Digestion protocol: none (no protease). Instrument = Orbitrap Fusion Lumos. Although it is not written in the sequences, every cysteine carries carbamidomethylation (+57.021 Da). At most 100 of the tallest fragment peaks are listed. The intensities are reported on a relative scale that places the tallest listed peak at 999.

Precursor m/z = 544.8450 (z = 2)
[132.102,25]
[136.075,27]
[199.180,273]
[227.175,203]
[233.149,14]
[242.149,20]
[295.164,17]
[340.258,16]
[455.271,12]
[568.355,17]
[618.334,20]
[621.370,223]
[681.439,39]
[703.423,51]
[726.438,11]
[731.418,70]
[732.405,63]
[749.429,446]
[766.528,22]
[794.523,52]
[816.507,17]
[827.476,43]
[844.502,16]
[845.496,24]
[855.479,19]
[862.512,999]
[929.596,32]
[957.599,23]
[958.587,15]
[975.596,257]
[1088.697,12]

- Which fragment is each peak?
  862.512 is y7, 749.429 is y6, 199.180 is a2, 975.596 is y8, 621.370 is y5, 227.175 is b2, 732.405 is y6-NH3, 794.523 is b7, 681.439 is b6, 136.075 is Imm-Y, 132.102 is y1, 766.528 is a7, 242.149 is internal-LQ, 295.164 is y2, 340.258 is b3, 455.271 is internal-LQGR

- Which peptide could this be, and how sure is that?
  {"ILLQGRLYL": 0.99}

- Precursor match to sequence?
  The expected m/z is 544.8450, making the error +0.1 ppm.

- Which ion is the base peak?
  Peak at m/z 862.512, assigned y7: the last 7 residues (LQGRLYL), charge 1+.

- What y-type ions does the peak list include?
  y1, y2, y5, y6, y7 and y8.